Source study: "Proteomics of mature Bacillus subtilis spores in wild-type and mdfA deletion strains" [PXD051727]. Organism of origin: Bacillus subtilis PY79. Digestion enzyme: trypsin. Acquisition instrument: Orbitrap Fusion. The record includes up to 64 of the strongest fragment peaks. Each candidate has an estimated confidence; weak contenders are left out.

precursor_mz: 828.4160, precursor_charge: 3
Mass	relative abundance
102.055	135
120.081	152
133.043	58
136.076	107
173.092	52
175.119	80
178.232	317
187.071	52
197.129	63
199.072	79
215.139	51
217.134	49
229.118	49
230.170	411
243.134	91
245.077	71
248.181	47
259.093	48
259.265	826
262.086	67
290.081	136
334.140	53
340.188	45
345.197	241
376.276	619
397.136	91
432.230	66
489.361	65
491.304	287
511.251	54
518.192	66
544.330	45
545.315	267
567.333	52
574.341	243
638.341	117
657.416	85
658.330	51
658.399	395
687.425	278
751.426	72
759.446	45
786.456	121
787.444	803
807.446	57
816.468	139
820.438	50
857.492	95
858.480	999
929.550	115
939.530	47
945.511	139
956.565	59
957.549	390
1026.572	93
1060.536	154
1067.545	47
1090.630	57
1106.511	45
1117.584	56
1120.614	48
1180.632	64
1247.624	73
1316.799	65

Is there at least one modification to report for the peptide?
Yes. Present: a TMT 6/10/11-plex tag on the N-terminus, deamidation on N1, carbamidomethylation on C8, oxidation on M15 and a TMT 6/10/11-plex tag on K17.

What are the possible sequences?
[TMT6plex]-N[Deamidated]SLIEAVC[Carbamidomethyl]ELDEELM[Oxidation]DK[TMT6plex], confident, 99%

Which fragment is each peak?
  102.06 immonium E
  133.04 immonium C(cam)
  215.14 int(IE-CO)
  229.12 int(LD)
  230.17 tag ion
  243.13 int(IE)
  245.08 int(DE)
  259.09 int(EE)
  262.09 int(C[Carbamidomethyl]E-CO)
  290.08 int(C[Carbamidomethyl]E)
  345.20 b1
  376.28 y1
  432.23 b2
  491.30 y2
  518.19 int(C[Carbamidomethyl]ELD)
  545.32 b3
  574.34 y3-CH4SO
  638.34 y3
  658.40 b4
  687.43 y4-CH4SO
  751.43 y4
  759.45 a5
  787.44 b5
  816.47 y5-CH4SO
  858.48 b6
  929.55 a7
  939.53 b7-H2O
  945.51 y6-CH4SO
  957.55 b7
  1060.54 y7-CH4SO
  1117.58 b8

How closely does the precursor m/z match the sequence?
+1.5 ppm, based on a calculated m/z of 828.4148.

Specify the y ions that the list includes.
y1, y2, y3 and y4.

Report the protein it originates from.
Elongation factor G (fusA, P80868), residues 212 to 228.

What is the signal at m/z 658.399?
mz=658.399; ion=b4; description=the first 4 residues (NSLI), charge 1+